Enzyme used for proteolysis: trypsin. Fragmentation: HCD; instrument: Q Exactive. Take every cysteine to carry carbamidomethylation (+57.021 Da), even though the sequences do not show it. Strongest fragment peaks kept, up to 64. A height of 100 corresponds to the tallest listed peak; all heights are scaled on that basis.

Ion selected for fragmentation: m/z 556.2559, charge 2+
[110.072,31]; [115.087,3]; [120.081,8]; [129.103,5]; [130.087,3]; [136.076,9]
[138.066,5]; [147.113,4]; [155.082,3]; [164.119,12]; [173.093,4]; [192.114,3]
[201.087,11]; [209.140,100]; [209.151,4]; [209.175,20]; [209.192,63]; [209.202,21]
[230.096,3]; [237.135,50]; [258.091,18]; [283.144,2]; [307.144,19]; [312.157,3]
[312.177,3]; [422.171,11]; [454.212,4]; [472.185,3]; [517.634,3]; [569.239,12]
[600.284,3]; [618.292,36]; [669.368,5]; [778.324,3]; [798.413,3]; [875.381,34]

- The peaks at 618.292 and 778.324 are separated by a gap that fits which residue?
  The gap amounts to 160.032; the matching residue is cysteine (C) with carbamidomethylation at residue mass 160.031.

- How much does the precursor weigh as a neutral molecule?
  1110.497 Da [(m/z − 1.00728) × 2].

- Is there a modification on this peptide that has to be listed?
  The answer is no.

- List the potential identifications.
  HVPCPVDCK (99%)

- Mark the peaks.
  209.140: a2
237.135: b2
618.292: y5
875.381: y7
110.072: immonium H
307.144: y2
258.091: internal PC
569.239: internal PCPVD
422.171: y3
129.103: y1-H2O
454.212: internal VPCP
147.113: y1
130.087: y1-NH3
230.096: internal PC-CO
600.284: y5-H2O
312.157: internal PVD
778.324: y6
472.185: internal CPVD

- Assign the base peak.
  m/z 209.140, ion a2, the first 2 residues (HV), charge 1+, minus CO.